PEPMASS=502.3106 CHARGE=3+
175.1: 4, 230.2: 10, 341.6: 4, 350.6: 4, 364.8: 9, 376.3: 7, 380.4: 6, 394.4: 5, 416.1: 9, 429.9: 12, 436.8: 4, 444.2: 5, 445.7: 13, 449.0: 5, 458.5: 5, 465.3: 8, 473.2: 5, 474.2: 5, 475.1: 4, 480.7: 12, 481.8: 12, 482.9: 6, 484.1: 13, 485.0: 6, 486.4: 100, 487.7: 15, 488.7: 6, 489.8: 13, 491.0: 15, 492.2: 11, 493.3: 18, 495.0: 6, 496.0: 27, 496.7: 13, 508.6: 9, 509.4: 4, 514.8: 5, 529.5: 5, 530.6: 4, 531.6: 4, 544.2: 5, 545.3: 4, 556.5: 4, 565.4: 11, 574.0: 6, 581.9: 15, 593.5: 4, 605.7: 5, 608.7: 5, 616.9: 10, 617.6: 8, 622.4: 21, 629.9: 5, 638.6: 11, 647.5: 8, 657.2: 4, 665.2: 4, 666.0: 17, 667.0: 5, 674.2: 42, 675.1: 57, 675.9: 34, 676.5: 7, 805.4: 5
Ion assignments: [(175.1, "y1"), (376.3, "y3"), (647.5, "y6"), (805.4, "y8"), (581.9, "y9²⁺"), (429.9, "b4²⁺"), (465.3, "b5²⁺"), (565.4, "b7²⁺"), (622.4, "b8²⁺"), (666.0, "b9²⁺")]
Putative IDs:
#1 (tmt)-LK(tmt)SAASLNSR 0.99
PTMs: a TMT 6/10/11-plex tag on the N-terminus and a TMT 6/10/11-plex tag on K2
Elemental formula: C59[13C]8H119N17[15N]2O19
Explained intensity: 15%
Precursor neutral mass: 1503.910 Da
Residues whose order the peaks leave open: S3-A4, S6-L7

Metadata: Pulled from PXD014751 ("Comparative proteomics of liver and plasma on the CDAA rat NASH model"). The material is from Rattus norvegicus. Conditions of this sample: strain: Han Wistar (RjHan:WI); time: 12 weeks on diet; diet: CDAA and CSAA animals mixed in one TMT plex. Proteolysis was carried out with trypsin. Mass spectrometer Orbitrap Fusion Lumos, fragmentation CID. MS2 resolution: low (0.5 m/z tolerance).